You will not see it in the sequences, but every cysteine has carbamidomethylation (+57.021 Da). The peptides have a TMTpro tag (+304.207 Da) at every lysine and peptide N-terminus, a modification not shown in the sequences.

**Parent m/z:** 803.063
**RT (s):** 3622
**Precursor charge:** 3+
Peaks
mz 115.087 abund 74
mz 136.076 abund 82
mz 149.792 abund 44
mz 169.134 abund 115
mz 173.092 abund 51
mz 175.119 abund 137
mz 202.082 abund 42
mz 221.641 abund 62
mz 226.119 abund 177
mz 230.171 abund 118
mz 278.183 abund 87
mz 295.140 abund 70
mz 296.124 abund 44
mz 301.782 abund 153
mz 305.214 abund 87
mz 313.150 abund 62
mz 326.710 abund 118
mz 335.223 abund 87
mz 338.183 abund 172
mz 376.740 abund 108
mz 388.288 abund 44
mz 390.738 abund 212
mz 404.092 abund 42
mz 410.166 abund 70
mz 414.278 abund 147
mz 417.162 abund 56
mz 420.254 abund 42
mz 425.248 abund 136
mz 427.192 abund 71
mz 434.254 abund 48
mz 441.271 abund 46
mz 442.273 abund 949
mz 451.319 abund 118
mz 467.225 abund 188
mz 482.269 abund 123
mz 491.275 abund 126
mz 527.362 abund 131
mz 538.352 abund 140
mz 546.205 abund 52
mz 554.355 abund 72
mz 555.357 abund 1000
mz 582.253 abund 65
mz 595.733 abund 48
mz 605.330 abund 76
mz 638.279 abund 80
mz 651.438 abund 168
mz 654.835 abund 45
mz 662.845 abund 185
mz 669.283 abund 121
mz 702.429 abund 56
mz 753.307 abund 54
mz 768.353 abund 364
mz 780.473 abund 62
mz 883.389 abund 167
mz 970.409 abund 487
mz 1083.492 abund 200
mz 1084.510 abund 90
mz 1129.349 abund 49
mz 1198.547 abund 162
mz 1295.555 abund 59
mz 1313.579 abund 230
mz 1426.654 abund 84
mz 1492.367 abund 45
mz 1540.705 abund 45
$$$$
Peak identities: y1 +R at 175.119; y2 +Y at 338.183; y3 +E at 467.225; y4 +D at 582.253; y5 +S at 669.283; y6 +V at 768.353; y7 +D at 883.389; y8 +S at 970.409; y9 +I at 1083.492; b1 +H at 442.273; b1 2+ at 221.641; b2 +L at 555.357; b2 2+ at 278.183; b3 2+ +P at 326.710; b4 +Q at 780.473; b4 2+ at 390.738; b5 2+ +S at 434.254; b6 2+ +N at 491.275; b8 2+ +LN[Deamidated] at 605.330; b9 2+ +D at 662.845; b5-H2O 2+ at 425.248; b6-H2O 2+ at 482.269; a1 at 414.278; a2 at 527.362; internal-SN at 202.082; internal-PQ at 226.119; internal-PQS-H2O at 295.140; internal-PQS at 313.150; internal-DVSD at 417.162; internal-PQSN at 427.192; immonium Y at 136.076; cleaved tag at 305.214
Sequence: HLPQSNLN[Deamidated]DISDVSDEYR
ID confidence: strong
Alternative assignments: HLPQSN[Deamidated]LNDISDVSDEYR (very weak)
Too few site-determining ions to place the modification firmly.
Elemental formula: C96[13C]7H160N26[15N]2O38; Matched intensity: 70%; Bonds covered: 16 of 17; Stretches of unproven order: L7-N8

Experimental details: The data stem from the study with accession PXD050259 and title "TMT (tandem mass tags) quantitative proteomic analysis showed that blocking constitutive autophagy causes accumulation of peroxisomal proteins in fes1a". This sample is of Arabidopsis thaliana origin. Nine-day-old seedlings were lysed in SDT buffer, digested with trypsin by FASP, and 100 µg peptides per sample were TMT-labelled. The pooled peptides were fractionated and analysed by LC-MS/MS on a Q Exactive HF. Recorded for this sample: material: seedlings; medium: MS solid medium. The protein sample was treated with trypsin for digestion. Acquisition: HCD on Q Exactive HF.